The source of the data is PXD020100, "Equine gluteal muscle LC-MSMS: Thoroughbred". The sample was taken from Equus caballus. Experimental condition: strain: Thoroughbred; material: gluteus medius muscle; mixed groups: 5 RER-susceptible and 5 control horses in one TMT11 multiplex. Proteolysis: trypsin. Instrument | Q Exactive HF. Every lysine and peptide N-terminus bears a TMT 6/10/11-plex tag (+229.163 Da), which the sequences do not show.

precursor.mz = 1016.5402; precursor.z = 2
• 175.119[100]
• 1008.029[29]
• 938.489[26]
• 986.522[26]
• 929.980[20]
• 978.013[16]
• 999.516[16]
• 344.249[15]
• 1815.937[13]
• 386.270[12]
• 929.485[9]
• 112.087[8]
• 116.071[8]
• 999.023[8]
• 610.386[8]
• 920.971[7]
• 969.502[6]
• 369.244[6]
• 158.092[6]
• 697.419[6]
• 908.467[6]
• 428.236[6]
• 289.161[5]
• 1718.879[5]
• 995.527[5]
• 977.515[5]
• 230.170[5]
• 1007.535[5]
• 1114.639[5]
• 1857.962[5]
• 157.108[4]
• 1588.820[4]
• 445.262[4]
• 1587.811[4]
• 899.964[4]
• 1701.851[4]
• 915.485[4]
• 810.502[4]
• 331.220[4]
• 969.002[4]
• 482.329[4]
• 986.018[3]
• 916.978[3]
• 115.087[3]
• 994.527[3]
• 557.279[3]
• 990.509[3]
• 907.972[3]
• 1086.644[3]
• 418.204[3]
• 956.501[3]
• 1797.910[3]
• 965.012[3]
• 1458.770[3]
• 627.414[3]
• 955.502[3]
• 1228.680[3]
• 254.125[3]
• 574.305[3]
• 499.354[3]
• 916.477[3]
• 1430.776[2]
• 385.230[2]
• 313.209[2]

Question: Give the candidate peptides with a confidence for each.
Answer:
1. RLQSIGTENTEENRR: near certain

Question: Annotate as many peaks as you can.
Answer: 112.087 -> immonium R-NH3 | 157.108 -> y1-H2O | 158.092 -> y1-NH3 | 175.119 -> y1 | 230.170 -> cleaved tag | 313.209 -> y2-H2O | 331.220 -> y2 | 386.270 -> b1 | 428.236 -> y3-NH3 | 445.262 -> y3 | 482.329 -> b2-NH3 | 499.354 -> b2 | 557.279 -> y4-NH3 | 574.305 -> y4 | 610.386 -> b3-NH3 | 627.414 -> b3 | 697.419 -> b4-NH3 | 810.502 -> b5-NH3 | 920.971 -> b14-NH3 2+ | 929.485 -> b14 2+ | 929.980 -> b14 2+ M+1 | 1007.535 -> p-H2O 2+ | 1008.029 -> p-NH3 2+ | 1086.644 -> a8 | 1114.639 -> b8 | 1228.680 -> b9 | 1430.776 -> a11 | 1458.770 -> b11 | 1587.811 -> b12 | 1588.820 -> b12 M+1 | 1701.851 -> b13 | 1857.962 -> b14

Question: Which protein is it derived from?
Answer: Fructose-bisphosphate aldolase (ALDOA, A0A3Q2L254), residues 87 to 101.

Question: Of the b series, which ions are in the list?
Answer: b1, b2, b3, b8, b9, b11, b12, b13 and b14.

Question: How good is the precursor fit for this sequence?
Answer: The deviation from the calculated m/z of 1016.5403 is -0.1 ppm.

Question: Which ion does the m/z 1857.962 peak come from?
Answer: The peak at m/z 1857.962 belongs to b14, i.e. the first 14 residues (RLQSIGTENTEENR), charge 1+.